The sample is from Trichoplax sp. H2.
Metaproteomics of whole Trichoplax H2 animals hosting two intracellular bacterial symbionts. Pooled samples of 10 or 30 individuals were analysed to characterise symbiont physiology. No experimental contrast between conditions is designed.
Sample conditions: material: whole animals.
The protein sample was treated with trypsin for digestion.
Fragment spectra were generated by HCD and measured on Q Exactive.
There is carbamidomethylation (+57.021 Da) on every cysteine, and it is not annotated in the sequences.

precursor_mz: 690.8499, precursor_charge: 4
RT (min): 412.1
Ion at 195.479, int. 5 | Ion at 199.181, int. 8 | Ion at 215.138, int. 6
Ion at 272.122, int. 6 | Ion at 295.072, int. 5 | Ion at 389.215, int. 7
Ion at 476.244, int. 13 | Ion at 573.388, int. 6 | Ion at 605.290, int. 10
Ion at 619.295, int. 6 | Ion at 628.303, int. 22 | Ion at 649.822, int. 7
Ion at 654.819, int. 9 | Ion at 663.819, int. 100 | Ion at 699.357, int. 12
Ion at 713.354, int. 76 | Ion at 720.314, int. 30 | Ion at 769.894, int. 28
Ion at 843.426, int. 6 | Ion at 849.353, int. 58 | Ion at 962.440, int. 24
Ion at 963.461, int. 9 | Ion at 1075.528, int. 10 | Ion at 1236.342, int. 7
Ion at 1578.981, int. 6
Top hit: AHM(+15.99)LKTEDIAEAVIFLIEDESNAGK, probability 90%
Modified residues: oxidation on M3; Monoisotopic mass: 2759.3688 Da; Intensity explained: 85%; Bonds covered: 11 of 24; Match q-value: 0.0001; From protein: 15-hydroxyprostaglandin dehydrogenase [NAD(+)] (TRIADDRAFT_37607, B3RVY5); Location: 212-236; Stretches of unproven order: A1-E11, N22-K25
Interpreted peaks: int AEA = 272.122, y4 = 389.215, y5 = 476.244, y6 = 605.290, b11-H2O(2+) = 619.295, b11(2+) = 628.303, b12-H2O(2+) = 654.819, b12(2+) = 663.819, b13(2+) = 713.354, y7 = 720.314, b14(2+) = 769.894, b15(2+) = 843.426, y8 = 849.353, y9 = 962.440, y10 = 1075.528